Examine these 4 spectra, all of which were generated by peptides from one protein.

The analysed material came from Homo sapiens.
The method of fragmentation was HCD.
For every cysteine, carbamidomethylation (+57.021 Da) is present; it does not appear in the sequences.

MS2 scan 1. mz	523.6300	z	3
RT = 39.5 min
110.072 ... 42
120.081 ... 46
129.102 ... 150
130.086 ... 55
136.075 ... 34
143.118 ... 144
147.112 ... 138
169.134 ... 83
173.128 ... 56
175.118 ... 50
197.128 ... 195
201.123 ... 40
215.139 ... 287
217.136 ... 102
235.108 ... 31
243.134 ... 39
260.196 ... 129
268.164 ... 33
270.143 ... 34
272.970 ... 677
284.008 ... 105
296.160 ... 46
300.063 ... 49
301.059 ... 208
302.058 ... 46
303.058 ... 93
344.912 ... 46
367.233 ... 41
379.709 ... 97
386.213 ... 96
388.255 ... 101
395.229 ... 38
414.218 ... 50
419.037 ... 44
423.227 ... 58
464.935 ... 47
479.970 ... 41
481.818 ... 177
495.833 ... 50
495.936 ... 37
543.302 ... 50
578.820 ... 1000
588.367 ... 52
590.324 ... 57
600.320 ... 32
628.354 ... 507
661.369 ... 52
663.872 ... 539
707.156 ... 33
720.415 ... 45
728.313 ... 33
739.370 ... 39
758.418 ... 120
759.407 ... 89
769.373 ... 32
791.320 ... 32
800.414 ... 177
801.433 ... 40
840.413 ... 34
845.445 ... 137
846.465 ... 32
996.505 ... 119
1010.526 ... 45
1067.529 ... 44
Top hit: ELAVARPEDTVGALK
Reliability: 90%
Annotation: [(578.820, "y11++"), (663.872, "y13++"), (628.354, "y12++"), (215.139, "a2+"), (129.102, "y1-H2O+"), (147.112, "y1+"), (260.196, "y2+"), (388.255, "y4+"), (173.128, "internal-TV-CO"), (130.086, "y1-NH3+"), (588.367, "y6+"), (543.302, "y10++"), (296.160, "b3-H2O+"), (720.415, "y14++"), (201.123, "internal-TV"), (243.134, "b2+"), (395.229, "b4-H2O+")]

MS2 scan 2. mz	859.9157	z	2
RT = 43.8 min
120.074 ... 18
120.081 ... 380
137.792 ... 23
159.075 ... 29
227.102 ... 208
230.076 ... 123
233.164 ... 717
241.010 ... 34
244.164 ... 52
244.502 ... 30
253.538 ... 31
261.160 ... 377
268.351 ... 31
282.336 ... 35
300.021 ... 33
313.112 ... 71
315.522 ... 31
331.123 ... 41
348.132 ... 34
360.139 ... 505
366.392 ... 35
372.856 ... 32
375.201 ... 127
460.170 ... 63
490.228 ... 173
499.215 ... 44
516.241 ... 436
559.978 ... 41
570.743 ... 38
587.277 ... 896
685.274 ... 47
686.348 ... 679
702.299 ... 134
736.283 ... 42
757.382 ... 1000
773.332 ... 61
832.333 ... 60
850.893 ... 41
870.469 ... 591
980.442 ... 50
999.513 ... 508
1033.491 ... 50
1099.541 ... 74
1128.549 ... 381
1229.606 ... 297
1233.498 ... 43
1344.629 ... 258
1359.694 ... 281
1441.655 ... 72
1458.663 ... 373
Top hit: FLNDTEELAVARPED
Reliability: 99%
Annotation: [(757.382, "y7+"), (587.277, "y5+"), (233.164, "a2+"), (686.348, "y6+"), (870.469, "y8+"), (999.513, "y9+"), (360.139, "y3+"), (516.241, "y4+"), (1128.549, "y10+"), (120.081, "imm F"), (261.160, "b2+"), (1458.663, "y13+"), (1229.606, "y11+"), (1359.694, "b12+"), (1344.629, "y12+"), (227.102, "internal-PE"), (490.228, "b4+"), (702.299, "b6-H2O+"), (375.201, "b3+"), (230.076, "internal-ND"), (1441.655, "y13-NH3+"), (313.112, "internal-NDT-H2O"), (460.170, "internal-NDTE"), (832.333, "b7-NH3+"), (1033.491, "b9+"), (499.215, "y4-NH3+"), (331.123, "internal-NDT")]

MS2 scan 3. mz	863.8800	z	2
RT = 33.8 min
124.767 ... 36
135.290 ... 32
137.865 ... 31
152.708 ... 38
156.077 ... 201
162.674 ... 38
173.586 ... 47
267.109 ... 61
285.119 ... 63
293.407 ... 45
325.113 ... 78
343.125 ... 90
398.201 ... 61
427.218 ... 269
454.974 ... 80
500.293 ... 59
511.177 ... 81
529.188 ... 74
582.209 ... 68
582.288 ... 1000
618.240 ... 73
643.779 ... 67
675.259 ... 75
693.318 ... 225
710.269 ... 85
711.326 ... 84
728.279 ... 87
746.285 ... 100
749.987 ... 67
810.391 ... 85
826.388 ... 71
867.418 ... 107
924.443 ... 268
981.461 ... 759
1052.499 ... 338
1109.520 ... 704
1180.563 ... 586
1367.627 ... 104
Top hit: GDSTGEAGAGGGVEPSLEH
Reliability: 99%
Annotation: [(582.288, "y5+"), (981.461, "y10+"), (1109.520, "y12+"), (1180.563, "y13+"), (1052.499, "y11+"), (427.218, "internal-EPSL"), (924.443, "y9+"), (693.318, "y6-H2O+"), (156.077, "y1+"), (867.418, "y8+"), (746.285, "b9+"), (343.125, "b4-H2O+"), (728.279, "b9-H2O+"), (810.391, "y7+"), (711.326, "y6+"), (675.259, "b8+"), (529.188, "b6-H2O+"), (618.240, "b7+"), (285.119, "y2+"), (398.201, "y3+"), (267.109, "y2-H2O+")]

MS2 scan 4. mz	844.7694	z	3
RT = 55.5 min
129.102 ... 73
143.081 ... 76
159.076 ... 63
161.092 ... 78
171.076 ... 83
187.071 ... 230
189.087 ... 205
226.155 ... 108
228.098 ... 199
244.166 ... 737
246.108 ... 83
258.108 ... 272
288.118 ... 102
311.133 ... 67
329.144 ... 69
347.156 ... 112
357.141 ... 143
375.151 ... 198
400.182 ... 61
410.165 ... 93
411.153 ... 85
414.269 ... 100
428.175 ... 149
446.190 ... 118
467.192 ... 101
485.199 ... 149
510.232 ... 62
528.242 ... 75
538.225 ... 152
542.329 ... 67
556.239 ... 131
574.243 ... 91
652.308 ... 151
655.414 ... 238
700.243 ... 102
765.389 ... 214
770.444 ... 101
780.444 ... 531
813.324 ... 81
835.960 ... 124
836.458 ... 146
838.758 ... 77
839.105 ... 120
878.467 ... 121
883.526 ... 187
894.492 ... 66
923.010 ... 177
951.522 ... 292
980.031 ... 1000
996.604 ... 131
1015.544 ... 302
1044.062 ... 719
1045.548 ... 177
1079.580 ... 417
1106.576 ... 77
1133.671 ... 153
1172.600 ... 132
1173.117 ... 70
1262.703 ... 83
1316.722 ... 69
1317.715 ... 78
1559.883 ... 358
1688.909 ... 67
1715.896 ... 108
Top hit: STGEAGAGGGVEPSLEHLLDIQGLPK
Reliability: 99%
Annotation: [(980.031, "y19++"), (244.166, "y2+"), (1044.062, "y21++"), (780.444, "y14++"), (1079.580, "y22++"), (1559.883, "y14+"), (1015.544, "y20++"), (951.522, "y18++"), (258.108, "internal-GEA"), (655.414, "y6+"), (187.071, "internal-GE"), (189.087, "b2+"), (228.098, "b3-H2O+"), (375.151, "b4+"), (883.526, "y8+"), (923.010, "y17++"), (1133.671, "y10+"), (485.199, "b6-H2O+"), (428.175, "b5-H2O+"), (836.458, "y15-NH3++"), (357.141, "b4-H2O+"), (1172.600, "y24++"), (996.604, "y9+"), (556.239, "b7-H2O+"), (835.960, "y15-H2O++"), (446.190, "b5+"), (347.156, "a4+"), (226.155, "y2-H2O+"), (288.118, "internal-TGE"), (770.444, "y7+"), (414.269, "y4+"), (574.243, "b7+"), (171.076, "b2-H2O+"), (1262.703, "y11+"), (246.108, "b3+"), (161.092, "a2+"), (838.758, "parent-H2O+++"), (129.102, "y1-H2O+"), (329.144, "internal-EAGA"), (542.329, "y5+"), (1688.909, "y15+"), (894.492, "y16++"), (159.076, "internal-TG")]

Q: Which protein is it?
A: Transmembrane and ubiquitin-like domain-containing protein 2 (TMUB2, Q71RG4).

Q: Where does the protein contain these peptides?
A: GDSTGEAGAGGGVEPSLEH (118-136), STGEAGAGGGVEPSLEHLLDIQGLPK (120-145), FLNDTEELAVARPED (180-194), ELAVARPEDTVGALK (186-200).

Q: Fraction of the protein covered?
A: 49 of the 321 residues, or 15%.